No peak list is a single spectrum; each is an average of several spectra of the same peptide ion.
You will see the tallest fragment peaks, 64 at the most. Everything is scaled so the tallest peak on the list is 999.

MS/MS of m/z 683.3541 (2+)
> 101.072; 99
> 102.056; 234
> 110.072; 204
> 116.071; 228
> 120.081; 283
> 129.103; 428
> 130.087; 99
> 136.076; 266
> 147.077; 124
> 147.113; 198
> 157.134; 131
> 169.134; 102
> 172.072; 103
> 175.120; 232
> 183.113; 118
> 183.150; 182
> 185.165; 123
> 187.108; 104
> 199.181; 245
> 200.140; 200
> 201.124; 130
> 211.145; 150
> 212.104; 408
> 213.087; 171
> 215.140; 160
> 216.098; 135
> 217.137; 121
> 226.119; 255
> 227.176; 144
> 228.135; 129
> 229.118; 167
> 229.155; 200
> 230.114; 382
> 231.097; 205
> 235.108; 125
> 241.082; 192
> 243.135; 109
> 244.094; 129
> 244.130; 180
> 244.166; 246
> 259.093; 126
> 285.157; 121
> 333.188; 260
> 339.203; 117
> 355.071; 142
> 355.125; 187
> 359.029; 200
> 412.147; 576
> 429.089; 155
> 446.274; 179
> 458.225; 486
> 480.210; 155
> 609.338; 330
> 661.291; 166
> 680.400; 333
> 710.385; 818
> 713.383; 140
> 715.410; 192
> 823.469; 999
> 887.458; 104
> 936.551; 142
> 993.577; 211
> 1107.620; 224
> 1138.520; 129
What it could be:
* EENGLLTYIGTR [99%]
Share of listed intensity explained: 38%
Cleavages seen: 9 of 11
Protein: RNA polymerase-associated protein RapA (rapA, P60240)
Protein positions: 76-87
Order taken from the database: G10-T11
Fragment annotation:
- a1, 102.06
- immonium Y, 136.08
- y1, 175.12
- a2, 231.10
- b2-H2O, 241.08
- b2, 259.09
- int NGL, 285.16
- y3, 333.19
- b3-H2O, 355.13
- b4-H2O, 412.15
- y4, 446.27
- y5, 609.34
- y6, 710.39
- y7, 823.47
- y8, 936.55
- y9, 993.58
- y10, 1107.62

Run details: Sample species: Escherichia coli. Fragment ions were generated by HCD.